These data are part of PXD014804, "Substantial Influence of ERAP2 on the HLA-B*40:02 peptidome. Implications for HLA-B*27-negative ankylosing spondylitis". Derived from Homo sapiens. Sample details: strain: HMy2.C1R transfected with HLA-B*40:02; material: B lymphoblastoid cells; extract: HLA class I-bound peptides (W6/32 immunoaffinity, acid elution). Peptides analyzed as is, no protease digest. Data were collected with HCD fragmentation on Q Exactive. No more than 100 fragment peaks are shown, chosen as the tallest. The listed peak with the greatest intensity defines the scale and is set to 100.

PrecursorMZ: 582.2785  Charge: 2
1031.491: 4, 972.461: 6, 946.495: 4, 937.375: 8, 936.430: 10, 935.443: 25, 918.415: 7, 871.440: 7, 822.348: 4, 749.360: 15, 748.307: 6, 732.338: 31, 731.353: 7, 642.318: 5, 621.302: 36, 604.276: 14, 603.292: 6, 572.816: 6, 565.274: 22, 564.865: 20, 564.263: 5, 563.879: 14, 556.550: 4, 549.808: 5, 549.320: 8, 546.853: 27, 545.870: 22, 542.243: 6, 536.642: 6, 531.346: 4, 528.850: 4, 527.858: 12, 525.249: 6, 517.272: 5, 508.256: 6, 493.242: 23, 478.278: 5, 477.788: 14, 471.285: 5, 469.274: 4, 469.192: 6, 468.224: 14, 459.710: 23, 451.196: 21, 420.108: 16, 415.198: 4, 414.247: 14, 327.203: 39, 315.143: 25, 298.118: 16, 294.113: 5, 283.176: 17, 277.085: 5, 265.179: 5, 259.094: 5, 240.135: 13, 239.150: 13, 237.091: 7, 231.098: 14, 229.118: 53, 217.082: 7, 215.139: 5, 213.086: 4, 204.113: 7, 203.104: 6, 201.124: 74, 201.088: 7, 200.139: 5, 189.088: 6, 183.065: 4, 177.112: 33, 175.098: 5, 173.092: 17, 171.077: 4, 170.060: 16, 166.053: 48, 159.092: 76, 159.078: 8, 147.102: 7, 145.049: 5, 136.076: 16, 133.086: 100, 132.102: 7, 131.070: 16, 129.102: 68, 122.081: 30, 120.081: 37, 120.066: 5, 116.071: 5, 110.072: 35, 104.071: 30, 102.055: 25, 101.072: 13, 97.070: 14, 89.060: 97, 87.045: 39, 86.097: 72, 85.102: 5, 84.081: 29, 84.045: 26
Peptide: VEWQQKAQM[+15.9949]
Assignment confidence: very strong, 99%
Modified residues: oxidation on M9; Elemental formula: C50H78N14O16S; Precursor mass error: -1.4 ppm; Intensity explained: 32%; Cleavages seen: 6 of 8; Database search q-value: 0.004; Protein: Moesin (MSN, P26038); Residues: 443-451; Taxon: Homo sapiens; Order taken from the database: V1-E2, K6-A7
Ions assigned: y1 (166.053) | y2 (294.113) | y4 (493.242) | y5 (621.302) | y6 (749.360) | y7 (935.443) | y7^2+ (468.224) | b2 (229.118) | b3 (415.198) | y2-NH3 (277.085) | y5-NH3 (604.276) | y6-NH3 (732.338) | y7-CH4SO (871.440) | y7-NH3 (918.415) | y7-NH3^2+ (459.710) | b4-H2O (525.249) | a2 (201.124) | imm. E-H2O (84.045) | imm. K-NH3 (84.081) | imm. Q (101.072) | imm. E (102.055) | imm. W (159.092)